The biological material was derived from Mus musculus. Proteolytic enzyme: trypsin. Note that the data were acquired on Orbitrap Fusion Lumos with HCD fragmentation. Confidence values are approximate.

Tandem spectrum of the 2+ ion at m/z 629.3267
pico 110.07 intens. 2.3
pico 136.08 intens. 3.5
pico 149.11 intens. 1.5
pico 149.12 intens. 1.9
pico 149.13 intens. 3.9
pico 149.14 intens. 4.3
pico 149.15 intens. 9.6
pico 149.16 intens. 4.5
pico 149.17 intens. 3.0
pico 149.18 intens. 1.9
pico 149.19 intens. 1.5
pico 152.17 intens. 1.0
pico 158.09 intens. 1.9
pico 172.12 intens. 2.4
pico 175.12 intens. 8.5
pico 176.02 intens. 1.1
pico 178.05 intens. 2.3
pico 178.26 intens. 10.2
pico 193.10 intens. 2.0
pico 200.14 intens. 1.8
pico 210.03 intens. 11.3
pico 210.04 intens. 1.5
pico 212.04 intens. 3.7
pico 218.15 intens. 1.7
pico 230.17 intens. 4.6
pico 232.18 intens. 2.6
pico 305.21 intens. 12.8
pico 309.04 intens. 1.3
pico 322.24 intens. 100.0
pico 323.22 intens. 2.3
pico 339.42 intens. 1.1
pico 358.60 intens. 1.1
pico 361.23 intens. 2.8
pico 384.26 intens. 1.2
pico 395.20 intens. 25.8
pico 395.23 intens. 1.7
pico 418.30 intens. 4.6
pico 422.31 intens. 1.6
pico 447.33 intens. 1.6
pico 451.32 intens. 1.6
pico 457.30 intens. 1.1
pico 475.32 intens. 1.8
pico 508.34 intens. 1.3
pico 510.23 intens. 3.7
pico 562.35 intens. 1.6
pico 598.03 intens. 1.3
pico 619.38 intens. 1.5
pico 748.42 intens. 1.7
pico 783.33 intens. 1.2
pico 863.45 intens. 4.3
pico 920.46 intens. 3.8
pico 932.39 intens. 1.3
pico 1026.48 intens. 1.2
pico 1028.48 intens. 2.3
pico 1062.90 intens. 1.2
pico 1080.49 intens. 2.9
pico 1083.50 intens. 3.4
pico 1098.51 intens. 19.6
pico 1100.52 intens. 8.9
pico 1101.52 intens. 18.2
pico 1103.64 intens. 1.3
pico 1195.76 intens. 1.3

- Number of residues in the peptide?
  The peptide has 9 residues.

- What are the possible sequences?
  [TMTpro]-GISGEDGYR (confidence 98%)

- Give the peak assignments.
  136.08: imm(Y) | 158.09: y1-NH3 | 175.12: y1 | 305.21: whole tag | 395.20: y3 | 447.33: a2 | 457.30: b2-H2O | 475.32: b2 | 510.23: y4 | 562.35: b3 | 619.38: b4 | 748.42: b5 | 783.33: y7 | 863.45: b6 | 920.46: b7

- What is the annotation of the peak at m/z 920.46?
  That peak, m/z 920.46, is b7: the first 7 residues (GISGEDG), charge 1+.